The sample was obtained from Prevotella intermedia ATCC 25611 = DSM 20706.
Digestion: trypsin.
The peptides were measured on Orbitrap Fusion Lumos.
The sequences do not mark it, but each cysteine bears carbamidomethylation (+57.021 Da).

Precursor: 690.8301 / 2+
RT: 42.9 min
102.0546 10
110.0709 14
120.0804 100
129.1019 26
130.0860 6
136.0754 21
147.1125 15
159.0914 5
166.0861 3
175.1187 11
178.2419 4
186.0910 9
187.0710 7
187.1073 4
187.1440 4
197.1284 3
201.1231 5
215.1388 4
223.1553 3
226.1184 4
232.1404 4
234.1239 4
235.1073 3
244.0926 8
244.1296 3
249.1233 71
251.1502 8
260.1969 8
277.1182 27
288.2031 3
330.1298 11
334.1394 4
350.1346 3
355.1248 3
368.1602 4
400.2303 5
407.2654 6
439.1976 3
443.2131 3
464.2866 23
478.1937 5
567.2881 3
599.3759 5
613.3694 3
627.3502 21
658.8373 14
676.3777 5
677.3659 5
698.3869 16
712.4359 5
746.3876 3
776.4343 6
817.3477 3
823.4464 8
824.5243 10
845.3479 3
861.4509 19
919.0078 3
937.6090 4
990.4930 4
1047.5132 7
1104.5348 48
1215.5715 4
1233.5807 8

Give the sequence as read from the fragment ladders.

Precursor neutral mass is 1379.646 Da (m/z 690.8301, charge state 2+).

Starting from water plus a proton (19.018), the y series reads from the C-terminus:
y1 147.1125: +128.0947 = K
y2 260.1969: +113.0844 = L/I
y3 407.2654: +147.0685 = F
y4 464.2866: +57.0212 = G
y5 627.3502: +163.0636 = Y
y6 698.3869: +71.0367 = A
y7 861.4509: +163.0640 = Y
y8 990.4930: +129.0421 = E
y9 1047.5132: +57.0202 = G
y10 1104.5348: +57.0216 = G
y11 1233.5807: +129.0459 = E
What remains between the final y ion and the whole peptide (MH+)? 147.07 = F

Series: b; read from: N-terminus; start: a proton (1.007):
b2 277.1182: +276.1109 = a gap that fits E + F (order open)
b3 334.1394: +57.0212 = G

The assignment is FEGGEYAYGFLK, and calculation gives its mass as 1379.640 Da. Note that the steps do not separate L from I.

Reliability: confident, 99%
Annotation: 102.05 -> imm. E, 120.08 -> imm. F, 129.10 -> y(1)-H2O+, 130.09 -> y(1)-NH3+, 136.08 -> imm. Y, 147.11 -> y(1)+, 187.07 -> internal EG, 235.11 -> internal YA, 244.09 -> internal EGG, 249.12 -> a(2)+, 260.20 -> y(2)+, 277.12 -> b(2)+, 334.14 -> b(3)+, 350.13 -> internal GEY, 368.16 -> internal YGF, 407.27 -> y(3)+, 439.20 -> internal AYGF, 464.29 -> y(4)+, 627.35 -> y(5)+, 698.39 -> y(6)+, 861.45 -> y(7)+, 990.49 -> y(8)+, 1047.51 -> y(9)+, 1104.53 -> y(10)+, 1215.57 -> y(11)-H2O+, 1233.58 -> y(11)+